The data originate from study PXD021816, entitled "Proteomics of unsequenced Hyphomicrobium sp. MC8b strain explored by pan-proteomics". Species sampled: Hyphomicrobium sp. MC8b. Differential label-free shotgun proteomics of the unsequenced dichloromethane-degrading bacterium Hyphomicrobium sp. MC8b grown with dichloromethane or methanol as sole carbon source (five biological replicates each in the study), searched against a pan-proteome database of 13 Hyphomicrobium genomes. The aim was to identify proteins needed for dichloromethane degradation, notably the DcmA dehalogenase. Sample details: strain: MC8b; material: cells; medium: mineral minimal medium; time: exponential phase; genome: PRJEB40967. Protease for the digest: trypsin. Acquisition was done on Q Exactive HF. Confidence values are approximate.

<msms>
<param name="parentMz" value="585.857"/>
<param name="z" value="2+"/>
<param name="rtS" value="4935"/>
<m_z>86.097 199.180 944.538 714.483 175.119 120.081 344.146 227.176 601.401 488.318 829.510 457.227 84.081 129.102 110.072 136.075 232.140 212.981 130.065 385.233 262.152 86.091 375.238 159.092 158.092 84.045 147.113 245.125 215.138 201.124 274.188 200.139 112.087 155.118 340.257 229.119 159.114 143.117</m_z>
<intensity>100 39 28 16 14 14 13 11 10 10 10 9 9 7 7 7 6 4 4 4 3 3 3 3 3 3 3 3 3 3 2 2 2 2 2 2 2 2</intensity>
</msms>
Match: LIDDLLLLSR - 99%
Modifications: none | Chemical formula: C53H95N13O16 | Theoretical neutral mass: 1169.7020 Da | Matched intensity: 77% | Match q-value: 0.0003 | Order not fixed by the main ion series: none
Explained peaks: 86.097 [immonium L/I], 112.087 [immonium R-NH3], 158.092 [y(1)-NH3], 175.119 [y(1)], 199.180 [a(2)], 201.124 [LS internal], 227.176 [b(2)], 229.119 [ID internal], 245.125 [y(2)-NH3], 262.152 [y(2)], 340.257 [LLL internal], 344.146 [IDD internal], 375.238 [y(3)], 457.227 [b(4)], 488.318 [y(4)], 601.401 [y(5)], 714.483 [y(6)], 829.510 [y(7)], 944.538 [y(8)]